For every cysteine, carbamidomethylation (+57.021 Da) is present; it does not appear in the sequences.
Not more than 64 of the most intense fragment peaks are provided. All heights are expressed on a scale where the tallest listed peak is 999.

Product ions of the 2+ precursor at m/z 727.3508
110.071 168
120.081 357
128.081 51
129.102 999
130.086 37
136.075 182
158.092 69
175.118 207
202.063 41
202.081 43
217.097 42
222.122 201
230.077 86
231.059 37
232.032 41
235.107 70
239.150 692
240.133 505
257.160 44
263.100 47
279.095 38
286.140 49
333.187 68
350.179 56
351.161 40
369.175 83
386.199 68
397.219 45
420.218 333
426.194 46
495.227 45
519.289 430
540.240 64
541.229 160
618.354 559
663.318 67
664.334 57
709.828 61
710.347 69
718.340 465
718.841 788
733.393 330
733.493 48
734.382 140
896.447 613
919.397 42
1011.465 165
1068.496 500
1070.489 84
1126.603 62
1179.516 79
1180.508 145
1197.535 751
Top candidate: QKEGDYDVVSGTR (confidence 0.99)
Calculated monoisotopic mass: 1452.6845 Da; Precursor mass error: +1.8 ppm; Intensity explained: 71%; Bond coverage: 11 of 12; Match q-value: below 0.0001
Marked peaks:
- parent-NH3++, 718.841
- y11, 1197.535
- b2-H2O, 239.150
- y8, 896.447
- y6, 618.354
- b2-NH3, 240.133
- y10, 1068.496
- parent-H2O++, 718.340
- y5, 519.289
- y4, 420.218
- y7, 733.393
- y1, 175.118
- imm. Y, 136.075
- y9, 1011.465
- b5-NH3, 541.229
- y11-NH3, 1180.508
- b3-NH3, 369.175
- y11-H2O, 1179.516
- y1-NH3, 158.092
- b3, 386.199
- y3, 333.187
- y12++, 663.318
- b5-H2O, 540.240
- b4-NH3, 426.194
- b2, 257.160
- int. DY, 279.095

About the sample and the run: The specimen is from Mytilus edulis. Conditions of this sample: material: digestive gland mitochondria; extract: phosphoprotein enrichment; treatment: hypoxia-reoxygenation (10 min anoxia, 15 min reoxygenation). The proteins had been digested by trypsin. Source instrument: Q Exactive.